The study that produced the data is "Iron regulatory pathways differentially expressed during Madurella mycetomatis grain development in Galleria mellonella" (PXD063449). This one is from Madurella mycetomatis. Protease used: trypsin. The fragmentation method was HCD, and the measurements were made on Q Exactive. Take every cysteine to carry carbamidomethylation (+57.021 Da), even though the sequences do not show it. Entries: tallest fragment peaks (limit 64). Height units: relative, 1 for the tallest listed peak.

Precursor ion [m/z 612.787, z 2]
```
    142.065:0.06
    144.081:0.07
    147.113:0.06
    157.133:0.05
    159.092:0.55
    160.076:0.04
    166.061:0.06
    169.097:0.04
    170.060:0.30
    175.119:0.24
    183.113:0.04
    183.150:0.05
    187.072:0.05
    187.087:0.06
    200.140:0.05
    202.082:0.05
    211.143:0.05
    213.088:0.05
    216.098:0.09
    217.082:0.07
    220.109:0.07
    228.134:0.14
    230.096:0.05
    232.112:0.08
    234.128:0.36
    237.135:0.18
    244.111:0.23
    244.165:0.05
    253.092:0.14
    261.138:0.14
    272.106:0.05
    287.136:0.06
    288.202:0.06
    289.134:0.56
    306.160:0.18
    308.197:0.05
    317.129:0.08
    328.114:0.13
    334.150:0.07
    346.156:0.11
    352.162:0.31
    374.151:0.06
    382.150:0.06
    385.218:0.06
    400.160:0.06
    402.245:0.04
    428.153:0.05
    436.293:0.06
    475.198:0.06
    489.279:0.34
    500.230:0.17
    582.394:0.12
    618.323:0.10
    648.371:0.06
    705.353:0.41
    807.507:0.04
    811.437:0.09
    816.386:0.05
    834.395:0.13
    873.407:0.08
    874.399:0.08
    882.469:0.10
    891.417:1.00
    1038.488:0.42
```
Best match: WFGESESNIR
Confidence: high
Mods: none | Formula: C54H77N15O18 | Calculated mass: 1223.5571 Da | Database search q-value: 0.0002 | Taxon: Madurella mycetomatis | Cleavage: one end was not made by the enzyme | Order not shown by the fragments: none
Interpreted peaks:
- 891.417: y8
- 159.092: W immonium
- 1038.488: y9
- 705.353: y6
- 489.279: y4
- 175.119: y1
- 306.160: a2
- 228.134: int NI
- 834.395: y7
- 618.323: y5
- 873.407: y8-H2O
- 874.399: y8-NH3
- 217.082: int ES
- 334.150: b2
- 385.218: y3-NH3
- 288.202: y2
- 816.386: y7-H2O
- 200.140: int NI-CO
- 187.072: int GE
- 202.082: int SN
- 402.245: y3